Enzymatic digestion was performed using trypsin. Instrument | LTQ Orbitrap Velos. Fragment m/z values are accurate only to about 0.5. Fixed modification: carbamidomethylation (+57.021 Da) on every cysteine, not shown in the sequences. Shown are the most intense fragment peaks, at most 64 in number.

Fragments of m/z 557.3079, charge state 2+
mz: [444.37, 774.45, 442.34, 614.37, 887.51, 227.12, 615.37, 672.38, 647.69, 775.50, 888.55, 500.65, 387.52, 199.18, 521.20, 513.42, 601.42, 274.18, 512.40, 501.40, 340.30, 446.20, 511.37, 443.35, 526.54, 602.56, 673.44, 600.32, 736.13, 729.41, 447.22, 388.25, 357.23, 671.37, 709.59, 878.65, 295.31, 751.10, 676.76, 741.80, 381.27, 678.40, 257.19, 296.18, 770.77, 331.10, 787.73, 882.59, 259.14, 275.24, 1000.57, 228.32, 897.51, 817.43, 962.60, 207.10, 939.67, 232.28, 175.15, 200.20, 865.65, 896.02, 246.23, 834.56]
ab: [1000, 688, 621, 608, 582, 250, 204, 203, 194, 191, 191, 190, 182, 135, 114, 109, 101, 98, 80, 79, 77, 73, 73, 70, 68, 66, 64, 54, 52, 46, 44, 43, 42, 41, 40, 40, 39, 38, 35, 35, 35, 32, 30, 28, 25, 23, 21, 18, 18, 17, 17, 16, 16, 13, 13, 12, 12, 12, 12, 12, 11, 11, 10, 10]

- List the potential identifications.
  ILLCGDPLGR
Certainty: very strong
Could also be: nothing close

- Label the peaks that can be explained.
  y1 (175.15), a2 (199.18), b2 (227.12), b3 (340.30), y4 (442.34), y4 isotope (443.35), y8²⁺ (444.37), y6 (614.37), y6 isotope (615.37), b6 (672.38), b6 isotope (673.44), y7 (774.45), y7 isotope (775.50), y8 (887.51), y8 isotope (888.55)